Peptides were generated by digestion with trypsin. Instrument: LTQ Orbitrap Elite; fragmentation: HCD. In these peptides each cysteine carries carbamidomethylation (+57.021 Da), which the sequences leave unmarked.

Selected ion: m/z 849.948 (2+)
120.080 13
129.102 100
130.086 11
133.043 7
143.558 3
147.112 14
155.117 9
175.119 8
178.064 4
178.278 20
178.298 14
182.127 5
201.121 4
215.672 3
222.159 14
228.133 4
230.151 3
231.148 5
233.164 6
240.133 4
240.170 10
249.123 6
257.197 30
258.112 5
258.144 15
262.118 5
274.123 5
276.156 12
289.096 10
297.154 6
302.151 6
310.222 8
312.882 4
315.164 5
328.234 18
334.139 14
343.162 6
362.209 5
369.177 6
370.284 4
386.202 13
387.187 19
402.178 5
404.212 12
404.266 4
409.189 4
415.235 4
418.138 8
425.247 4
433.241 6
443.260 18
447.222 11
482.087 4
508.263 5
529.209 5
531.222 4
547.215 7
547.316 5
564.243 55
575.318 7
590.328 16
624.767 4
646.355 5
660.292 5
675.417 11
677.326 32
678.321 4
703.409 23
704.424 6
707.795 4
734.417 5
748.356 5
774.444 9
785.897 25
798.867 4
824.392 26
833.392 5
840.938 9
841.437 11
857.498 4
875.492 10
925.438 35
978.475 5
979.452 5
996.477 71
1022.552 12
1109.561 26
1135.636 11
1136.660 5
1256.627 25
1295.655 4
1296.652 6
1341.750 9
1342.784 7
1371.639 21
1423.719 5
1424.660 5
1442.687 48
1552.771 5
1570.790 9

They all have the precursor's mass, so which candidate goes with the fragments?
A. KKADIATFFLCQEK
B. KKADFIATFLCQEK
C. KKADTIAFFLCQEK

B, peptide KKADFIATFLCQEK. The b and y ion matches total 19 for A, 25 for B and 19 for C.

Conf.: 99%
Peak labels:
120.080,imm(F)
129.102,y1-H2O
130.086,y1-NH3
133.043,imm(C(cam))
147.112,y1
240.170,b2-NH3
249.123,internal-TF
257.197,b2
258.144,y2-H2O
274.123,internal-LC
276.156,y2
289.096,internal-CQ
310.222,b3-H2O
315.164,internal-KAD
328.234,b3
334.139,internal-ADF
386.202,y3-H2O
387.187,y3-NH3
402.178,internal-LCQ
404.212,y3
418.138,internal-CQE
425.247,b4-H2O
433.241,internal-FIAT
443.260,b4
447.222,internal-ADFI
531.222,internal-LCQE
547.215,y4-NH3
564.243,y4
590.328,b5
660.292,y5-NH3
675.417,a6
677.326,y5
703.409,b6
774.444,b7
785.897,y13++
824.392,y6
840.938,precursor-H2O++
841.437,precursor-NH3++
875.492,b8
925.438,y7
978.475,y8-H2O
979.452,y8-NH3
996.477,y8
1022.552,b9
1109.561,y9
1135.636,b10
1256.627,y10
1371.639,y11
1423.719,b12
1424.660,y12-H2O
1442.687,y12
1552.771,b13
1570.790,y13